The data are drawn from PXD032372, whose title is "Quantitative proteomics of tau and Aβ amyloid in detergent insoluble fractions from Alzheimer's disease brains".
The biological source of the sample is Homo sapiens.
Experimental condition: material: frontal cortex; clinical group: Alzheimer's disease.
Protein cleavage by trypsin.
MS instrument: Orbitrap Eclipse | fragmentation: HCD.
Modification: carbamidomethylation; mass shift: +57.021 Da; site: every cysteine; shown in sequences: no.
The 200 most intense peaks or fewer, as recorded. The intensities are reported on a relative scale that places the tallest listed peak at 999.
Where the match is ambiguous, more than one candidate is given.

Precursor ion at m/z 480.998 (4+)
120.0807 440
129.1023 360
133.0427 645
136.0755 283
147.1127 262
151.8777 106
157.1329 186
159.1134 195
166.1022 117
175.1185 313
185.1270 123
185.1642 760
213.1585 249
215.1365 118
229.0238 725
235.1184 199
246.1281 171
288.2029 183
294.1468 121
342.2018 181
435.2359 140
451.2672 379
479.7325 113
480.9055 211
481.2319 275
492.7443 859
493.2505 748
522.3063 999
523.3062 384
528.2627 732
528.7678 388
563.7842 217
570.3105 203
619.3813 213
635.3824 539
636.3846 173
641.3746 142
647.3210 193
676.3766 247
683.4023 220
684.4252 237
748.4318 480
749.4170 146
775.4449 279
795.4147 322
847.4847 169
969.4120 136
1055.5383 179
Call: PHVHVIGEDAACIAYIR (almost certain)
Modified residues: only the fixed ones
Theoretical neutral mass: 1919.9676 Da
Explained intensity: 64%
Bond coverage: 12 of 16
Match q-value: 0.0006
Peptide ends: one end was not made by the enzyme
Fragment ions:
* 133.0427 = imm C(cam)
* 136.0755 = imm Y
* 157.1329 = internal IA-CO
* 175.1185 = y1
* 185.1270 = internal IA
* 185.1642 = internal VI-CO
* 213.1585 = internal VI
* 235.1184 = b2
* 288.2029 = y2
* 342.2018 = b6²⁺
* 435.2359 = b8²⁺
* 451.2672 = y3
* 492.7443 = b9²⁺
* 493.2505 = b9²⁺ M+1
* 522.3063 = y4
* 523.3062 = y4 M+1
* 528.2627 = b10²⁺
* 528.7678 = b10²⁺ M+1
* 563.7842 = b11²⁺
* 570.3105 = b5
* 635.3824 = y5
* 636.3846 = y5 M+1
* 683.4023 = b6
* 795.4147 = y6
* 1055.5383 = b10